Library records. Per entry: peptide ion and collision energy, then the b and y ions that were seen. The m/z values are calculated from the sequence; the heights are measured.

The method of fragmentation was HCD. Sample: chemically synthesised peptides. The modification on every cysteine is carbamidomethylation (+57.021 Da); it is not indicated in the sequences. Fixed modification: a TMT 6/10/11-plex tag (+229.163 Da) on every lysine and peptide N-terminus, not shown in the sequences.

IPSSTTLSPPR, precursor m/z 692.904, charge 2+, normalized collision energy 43
• 343.254 → 999 "b1";
• 1042.553 → 778 "y10";
• 369.224 → 526 "y3";
• 175.119 → 337 "y1";
• 456.257 → 147 "y4";
• 816.466 → 147 "b6";
• 715.419 → 116 "b5";
• 945.500 → 116 "y9";
• 272.172 → 95 "y2";
• 569.341 → 84 "y5";
• 771.436 → 74 "y7";
• 858.468 → 74 "y8";
• 614.371 → 63 "b4";
• 670.388 → 63 "y6";
• 527.339 → 53 "b3";
• 929.551 → 32 "b7";
• 1016.583 → 32 "b8"

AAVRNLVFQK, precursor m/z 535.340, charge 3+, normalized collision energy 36
• 651.403 → 999 "y3";
• 376.276 → 580 "y1";
• 652.406 → 419 "y9++";
• 504.334 → 387 "y2";
• 750.471 → 290 "y4";
• 314.211 → 258 "b4++";
• 371.232 → 193 "b5++";
• 471.313 → 193 "b3";
• 614.872 → 193 "b9++";
• 372.244 → 161 "b2";
• 427.774 → 129 "b6++";
• 477.308 → 129 "b7++";
• 550.843 → 129 "b8++";
• 863.555 → 129 "y5";
• 977.598 → 129 "y6";
• 301.207 → 97 "b1";
• 326.205 → 64 "y3++";
• 567.353 → 64 "y7++";
• 953.609 → 64 "b7";
• 1100.678 → 64 "b8";
• 1228.736 → 64 "b9";
• 375.739 → 32 "y4++"

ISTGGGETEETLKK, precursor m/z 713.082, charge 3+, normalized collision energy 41
• 343.254 → 999 "b1";
• 376.276 → 999 "y1";
• 897.996 → 719 "y13++";
• 430.286 → 519 "b2";
• 474.336 → 430 "y4++";
• 831.441 → 420 "b7";
• 538.858 → 410 "y5++";
• 733.534 → 370 "y2";
• 854.480 → 350 "y12++";
• 653.903 → 320 "y7++";
• 702.398 → 310 "b6";
• 803.956 → 310 "y11++";
• 1190.574 → 310 "b10";
• 531.334 → 260 "b3";
• 1061.531 → 250 "b9";
• 588.355 → 230 "b4";
• 947.665 → 220 "y4";
• 645.377 → 210 "b5";
• 846.618 → 210 "y3";
• 423.812 → 200 "y3++";
• 932.489 → 190 "b8";
• 881.485 → 160 "b13++";
• 1076.708 → 150 "y5";
• 367.270 → 130 "y2++";
• 1291.621 → 130 "b11";
• 775.445 → 110 "y10++";
• 1404.706 → 110 "b12";
• 746.935 → 90 "y9++";
• 603.379 → 70 "y6++";
• 1205.751 → 60 "y6";
• 1306.798 → 60 "y7";
• 1606.905 → 50 "y11"

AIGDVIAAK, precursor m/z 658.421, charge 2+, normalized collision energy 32
• 586.340 → 999 "b4";
• 730.502 → 629 "y5";
• 301.207 → 589 "b1";
• 518.350 → 549 "y3";
• 902.551 → 500 "y7";
• 414.291 → 410 "b2";
• 685.408 → 410 "b5";
• 376.276 → 360 "y1";
• 631.434 → 360 "y4";
• 798.492 → 360 "b6";
• 1015.635 → 360 "y8";
• 447.313 → 340 "y2";
• 869.529 → 310 "b7";
• 940.567 → 200 "b8";
• 471.313 → 100 "b3";
• 845.529 → 100 "y6"

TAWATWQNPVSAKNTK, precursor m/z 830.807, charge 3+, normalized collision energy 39
• 402.255 → 999 "b2";
• 760.419 → 729 "b5";
• 331.218 → 699 "b1";
• 659.371 → 699 "b4";
• 588.334 → 689 "b3";
• 651.911 → 539 "y8++";
• 376.276 → 500 "y1";
• 591.366 → 300 "y3";
• 1106.693 → 280 "y6";
• 477.323 → 220 "y2";
• 553.850 → 210 "y6++";
• 1302.815 → 170 "y8";
• 1074.557 → 140 "b7";
• 1188.600 → 140 "b8";
• 946.498 → 120 "b6";
• 948.624 → 120 "y4";
• 510.334 → 110 "y5++";
• 708.932 → 100 "y9++";
• 1019.661 → 100 "y5";
• 474.816 → 70 "y4++";
• 772.962 → 50 "y10++";
• 916.525 → 50 "y12++";
• 1416.858 → 50 "y9";
• 866.001 → 40 "y11++";
• 1205.762 → 40 "y7";
• 603.385 → 30 "y7++";
• 952.044 → 20 "y13++";
• 1007.549 → 20 "b14++";
• 1045.083 → 20 "y14++"

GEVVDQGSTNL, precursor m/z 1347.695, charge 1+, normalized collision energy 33
• 729.398 → 999 "b5";
• 515.303 → 420 "b3";
• 614.371 → 370 "b4";
• 416.234 → 330 "b2";
• 857.457 → 280 "b6";
• 914.478 → 190 "b7";
• 1001.510 → 170 "b8";
• 1216.601 → 120 "b10";
• 1102.558 → 70 "b9";
• 287.192 → 40 "b1"

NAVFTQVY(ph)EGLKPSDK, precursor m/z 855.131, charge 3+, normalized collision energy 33
• 675.387 → 999 "y4";
• 945.002 → 779 "b12++";
• 376.276 → 669 "y1";
• 601.879 → 480 "y7++";
• 514.319 → 410 "b3";
• 516.826 → 310 "y5++";
• 1094.558 → 300 "b15++";
• 415.250 → 290 "b2";
• 661.387 → 250 "b4";
• 1025.537 → 230 "y13++";
• 344.213 → 190 "b1";
• 952.003 → 180 "y12++";
• 890.493 → 150 "b6";
• 666.400 → 140 "y8++";
• 1075.071 → 140 "y14++";
• 787.915 → 130 "y9++";
• 837.449 → 120 "y10++";
• 989.562 → 120 "b7";
• 573.368 → 110 "y6++";
• 762.435 → 110 "b5";
• 1032.645 → 100 "y5";
• 491.303 → 70 "y2";
• 1361.634 → 70 "b9";
• 1110.589 → 60 "y15++";
• 1202.751 → 50 "y7";
• 1232.591 → 50 "b8";
• 1531.740 → 40 "b11";
• 578.335 → 30 "y3";
• 1418.656 → 30 "b10";
• 901.479 → 20 "y11++"

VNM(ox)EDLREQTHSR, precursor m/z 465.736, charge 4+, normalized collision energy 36
• 443.282 → 999 "b2";
• 513.776 → 839 "y8++";
• 571.289 → 549 "y9++";
• 342.853 → 529 "y8+++";
• 262.151 → 490 "y2";
• 329.239 → 460 "b1";
• 399.210 → 420 "y3";
• 635.810 → 260 "y10++";
• 175.119 → 230 "y1";
• 200.109 → 160 "y3++";
• 500.258 → 160 "y4";
• 457.234 → 140 "y7++";
• 757.359 → 110 "y6";
• 628.316 → 100 "y5";
• 590.317 → 90 "b3";
• 834.386 → 70 "b5";
• 381.195 → 60 "y9+++";
• 250.632 → 50 "y4++";
• 616.811 → 40 "b8++";
• 680.840 → 40 "b9++";
• 709.328 → 30 "y11++";
• 731.364 → 20 "b10++";
• 379.183 → 10 "y6++";
• 473.221 → 10 "y11+++";
• 552.289 → 10 "b7++";
• 719.360 → 10 "b4"

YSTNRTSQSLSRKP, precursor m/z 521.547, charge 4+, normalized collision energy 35
• 616.862 → 999 "y9++";
• 566.338 → 749 "y8++";
• 627.817 → 624 "b9++";
• 473.328 → 375 "y2";
• 537.620 → 375 "b12+++";
• 426.232 → 312 "b5++";
• 458.793 → 312 "y6++";
• 116.071 → 250 "y1";
• 480.266 → 250 "b2";
• 522.822 → 250 "y7++";
• 581.313 → 250 "b3";
• 684.359 → 250 "b10++";
• 564.318 → 187 "y13+++";
• 584.301 → 187 "b8++";
• 695.356 → 187 "b4";
• 727.875 → 187 "b11++";
• 393.234 → 125 "b1";
• 415.276 → 125 "y5++";
• 476.756 → 125 "b6++";
• 520.272 → 125 "b7++";
• 501.625 → 62 "y11+++"

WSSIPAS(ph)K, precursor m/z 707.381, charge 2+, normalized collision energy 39
• 590.314 → 999 "b3";
• 703.398 → 569 "b4";
• 376.276 → 500 "y1";
• 416.250 → 380 "b1";
• 503.282 → 300 "b2";
• 871.488 → 40 "b6"

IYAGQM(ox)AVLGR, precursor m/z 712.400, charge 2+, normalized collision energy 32
• 343.254 → 999 "b1";
• 175.119 → 762 "y1";
• 506.318 → 526 "b2";
• 1081.546 → 460 "y10";
• 762.435 → 394 "b5";
• 577.355 → 223 "b3";
• 918.483 → 184 "y9";
• 980.507 → 171 "b7";
• 232.140 → 158 "y2";
• 1079.576 → 158 "b8";
• 634.376 → 145 "b4";
• 515.330 → 131 "y5";
• 444.293 → 118 "y4";
• 345.224 → 105 "y3";
• 847.445 → 92 "y8"

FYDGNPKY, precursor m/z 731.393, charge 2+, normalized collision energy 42
• 636.392 → 999 "y3";
• 655.329 → 969 "b3";
• 377.239 → 659 "b1";
• 826.393 → 619 "b5";
• 712.350 → 350 "b4";
• 807.456 → 330 "y5";
• 540.302 → 180 "b2";
• 539.339 → 150 "y2";
• 922.483 → 140 "y6";
• 1085.547 → 100 "y7";
• 750.435 → 90 "y4";
• 923.446 → 80 "b6";
• 182.081 → 40 "y1"